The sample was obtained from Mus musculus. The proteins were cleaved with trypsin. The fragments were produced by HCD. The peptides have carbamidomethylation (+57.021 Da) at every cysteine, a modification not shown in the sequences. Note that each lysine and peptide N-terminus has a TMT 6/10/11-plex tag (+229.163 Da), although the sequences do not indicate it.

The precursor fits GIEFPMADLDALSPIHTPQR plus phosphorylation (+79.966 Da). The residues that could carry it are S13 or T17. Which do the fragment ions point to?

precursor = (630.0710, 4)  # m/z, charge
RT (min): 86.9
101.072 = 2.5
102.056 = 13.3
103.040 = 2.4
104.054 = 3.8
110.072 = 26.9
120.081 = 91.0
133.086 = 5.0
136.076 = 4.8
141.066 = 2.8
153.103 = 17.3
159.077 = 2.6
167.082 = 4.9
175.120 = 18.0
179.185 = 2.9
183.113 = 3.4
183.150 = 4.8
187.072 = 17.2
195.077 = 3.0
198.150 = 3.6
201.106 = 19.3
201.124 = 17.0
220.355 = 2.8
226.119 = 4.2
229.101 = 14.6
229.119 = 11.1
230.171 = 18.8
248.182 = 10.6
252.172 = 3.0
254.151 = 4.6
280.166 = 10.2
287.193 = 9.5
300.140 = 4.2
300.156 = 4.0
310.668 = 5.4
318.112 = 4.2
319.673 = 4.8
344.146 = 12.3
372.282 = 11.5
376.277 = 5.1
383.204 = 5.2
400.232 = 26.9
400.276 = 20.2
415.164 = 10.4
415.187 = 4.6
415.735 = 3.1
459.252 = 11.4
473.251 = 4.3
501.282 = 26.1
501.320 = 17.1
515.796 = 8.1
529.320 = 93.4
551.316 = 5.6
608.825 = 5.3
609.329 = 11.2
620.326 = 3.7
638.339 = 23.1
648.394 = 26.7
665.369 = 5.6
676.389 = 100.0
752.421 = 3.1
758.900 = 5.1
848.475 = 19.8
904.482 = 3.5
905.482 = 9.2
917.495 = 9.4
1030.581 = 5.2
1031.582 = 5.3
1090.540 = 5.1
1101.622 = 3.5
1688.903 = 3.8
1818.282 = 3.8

The observation of y4+ at 501.282, y5+ at 638.339 and y7+ at 848.475 is consistent with S13 and inconsistent with T17. Modified at S13: GIEFPMADLDALS[Phospho]PIHTPQR.

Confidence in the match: 99%
Annotation: 676.389 b4+, 529.320 b3+, 120.081 immonium F, 110.072 immonium H, 400.232 y3+, 648.394 a4+, 501.282 y4+, 638.339 y5+, 400.276 b2+, 848.475 y7+, 201.106 int. PM-CO, 230.171 whole tag, 175.120 y1+, 187.072 int. AD, 501.320 a3+, 201.124 int. DL-CO, 229.101 int. PM, 102.056 immonium E, 344.146 int. DLD, 372.282 a2+, 459.252 y8-H3PO4++, 229.119 int. DL, 415.164 int. PMAD, 287.193 b1+, 917.495 y8-H3PO4+, 515.796 y9-H3PO4++, 665.369 y12-H3PO4++, 551.316 y10-H3PO4++, 310.668 y5-H2O++, 1031.582 y9-H3PO4+ isotope, 608.825 y11-H3PO4++, 383.204 y3-NH3+, 1030.581 y9-H3PO4+, 1090.540 b8+, 319.673 y5++, 415.187 int. ADLD, 318.112 int. MAD, 300.140 int. PMA, 226.119 int. PQ, 300.156 int. ADL, 104.054 immonium M, 620.326 y5-H2O+, 904.482 b6+, 1101.622 y10-H3PO4+, 415.735 y7-H2O++, 159.077 int. AD-CO, 101.072 immonium Q